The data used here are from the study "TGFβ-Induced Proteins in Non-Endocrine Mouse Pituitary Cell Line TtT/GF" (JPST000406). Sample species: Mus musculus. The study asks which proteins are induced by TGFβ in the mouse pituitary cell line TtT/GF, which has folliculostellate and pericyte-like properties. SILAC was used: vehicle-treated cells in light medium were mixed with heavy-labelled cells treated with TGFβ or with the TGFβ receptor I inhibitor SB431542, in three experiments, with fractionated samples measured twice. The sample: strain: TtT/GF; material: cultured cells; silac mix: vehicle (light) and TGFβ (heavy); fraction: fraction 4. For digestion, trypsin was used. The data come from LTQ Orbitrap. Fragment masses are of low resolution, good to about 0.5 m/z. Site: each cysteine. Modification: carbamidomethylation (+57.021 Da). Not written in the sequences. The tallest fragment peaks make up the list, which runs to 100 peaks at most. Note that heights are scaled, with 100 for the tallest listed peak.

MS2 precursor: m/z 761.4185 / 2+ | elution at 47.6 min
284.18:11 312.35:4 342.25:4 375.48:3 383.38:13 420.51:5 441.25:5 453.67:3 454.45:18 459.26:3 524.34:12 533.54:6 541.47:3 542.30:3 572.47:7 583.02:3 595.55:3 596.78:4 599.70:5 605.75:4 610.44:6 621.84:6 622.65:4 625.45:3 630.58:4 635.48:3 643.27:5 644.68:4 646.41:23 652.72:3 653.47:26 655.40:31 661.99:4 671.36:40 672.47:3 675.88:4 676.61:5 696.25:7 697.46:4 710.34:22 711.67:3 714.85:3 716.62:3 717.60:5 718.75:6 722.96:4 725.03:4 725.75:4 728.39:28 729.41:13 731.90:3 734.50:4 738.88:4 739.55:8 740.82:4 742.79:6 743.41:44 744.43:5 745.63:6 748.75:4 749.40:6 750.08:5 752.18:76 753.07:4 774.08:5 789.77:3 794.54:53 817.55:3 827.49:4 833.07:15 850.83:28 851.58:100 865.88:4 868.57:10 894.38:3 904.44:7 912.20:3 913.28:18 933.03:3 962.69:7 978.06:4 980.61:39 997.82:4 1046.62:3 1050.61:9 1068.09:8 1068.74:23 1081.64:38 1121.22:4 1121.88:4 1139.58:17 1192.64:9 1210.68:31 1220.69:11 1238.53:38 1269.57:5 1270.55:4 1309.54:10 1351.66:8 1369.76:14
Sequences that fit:
* VLVETEGP(+15.99)AGVAVMK(+6.02) [almost certain, 99%]
Modifications: oxidation on P8 and a heavy SILAC label on K15 | Formula: C60[13C]6H114N16O22S | Monoisotopic mass: 1520.8216 Da | Precursor mass error: +0.6 ppm | Backbone bonds with an ion: 11 of 14 | Order taken from the database: V1-L2, P8-A9, G10-V11
Assigned peaks:
284.18: y(2)
312.35: b(3)
383.38: y(3)
441.25: b(4)
454.45: y(4)
524.34: b(5)-H2O
542.30: b(5)
610.44: y(6)
646.41: y(13)-H2O++
653.47: b(6)-H2O
655.40: y(13)++
671.36: b(6)
672.47: b(6) isotope
710.34: b(7)-H2O
728.39: b(7)
729.41: b(7) isotope
752.18: precursor-H2O++
794.54: y(8)
851.58: y(9)
980.61: y(10)
1050.61: b(11)-H2O
1068.74: b(11)
1081.64: y(11)
1139.58: b(12)
1192.64: y(12)-H2O
1210.68: y(12)
1220.69: b(13)-H2O
1238.53: b(13)
1309.54: y(13)
1351.66: b(14)-H2O
1369.76: b(14)